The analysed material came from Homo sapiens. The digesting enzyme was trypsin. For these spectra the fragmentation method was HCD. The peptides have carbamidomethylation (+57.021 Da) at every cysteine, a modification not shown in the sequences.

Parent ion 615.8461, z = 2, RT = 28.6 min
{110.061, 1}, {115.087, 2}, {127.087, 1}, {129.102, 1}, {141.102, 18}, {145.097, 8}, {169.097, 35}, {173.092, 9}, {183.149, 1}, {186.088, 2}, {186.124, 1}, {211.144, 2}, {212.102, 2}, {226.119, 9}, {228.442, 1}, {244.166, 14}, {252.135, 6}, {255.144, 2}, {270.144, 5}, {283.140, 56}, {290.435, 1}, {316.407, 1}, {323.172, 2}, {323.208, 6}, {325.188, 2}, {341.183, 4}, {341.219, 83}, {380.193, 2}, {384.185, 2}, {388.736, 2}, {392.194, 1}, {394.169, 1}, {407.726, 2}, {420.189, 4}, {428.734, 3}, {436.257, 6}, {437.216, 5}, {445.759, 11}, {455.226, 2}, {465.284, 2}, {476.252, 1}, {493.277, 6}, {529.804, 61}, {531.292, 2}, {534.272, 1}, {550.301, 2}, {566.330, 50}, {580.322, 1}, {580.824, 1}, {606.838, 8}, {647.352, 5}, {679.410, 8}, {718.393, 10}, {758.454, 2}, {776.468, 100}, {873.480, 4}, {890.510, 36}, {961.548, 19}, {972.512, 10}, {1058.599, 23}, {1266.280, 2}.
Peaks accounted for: y2 +PK at 244.166, y3 +P at 341.219, y5 +PQ at 566.330, y6 +L at 679.410, y7 +P at 776.468, y7^2 at 388.736, y8 +N at 890.510, y8^2 at 445.759, y9 +A at 961.548, y10 +P at 1058.599, y10^2 at 529.804, y11^2 +T at 580.322, b2 +AT at 173.092, b3 +P at 270.144, b4 +A at 341.183, b5 +N at 455.226, y1-H2O at 129.102, y3-H2O at 323.208, y8-NH3 at 873.480, b3-H2O at 252.135, b4-H2O at 323.172, b5-H2O at 437.216, b6-H2O at 534.272, b7-H2O at 647.352, a2 at 145.097, prec-H2O^2 at 606.838, int. PA-CO at 141.102, int. PA at 169.097, int. PL-CO at 183.149, int. AN at 186.088, int. PL at 211.144, int. NP at 212.102, int. PQ at 226.119, int. PAN at 283.140, int. NPL at 325.188, int. PANP at 380.193, int. TPAN at 384.185, int. PLPQ at 436.257, int. PANPL at 493.277, y11^2+i at 580.824
Putative peptide: ATPANPLPQPPK
Posterior probability: 99%
Monoisotopic mass: 1229.6768 Da | Bonds covered: 9 of 11 | Protein: Glycine receptor subunit alpha-2 (GLRA2, P23416) | Protein positions: 391-402 | Protein's organism: Homo sapiens | Neutral mass: 1229.678 Da | Stretches of unproven order: P8-Q9, P11-K12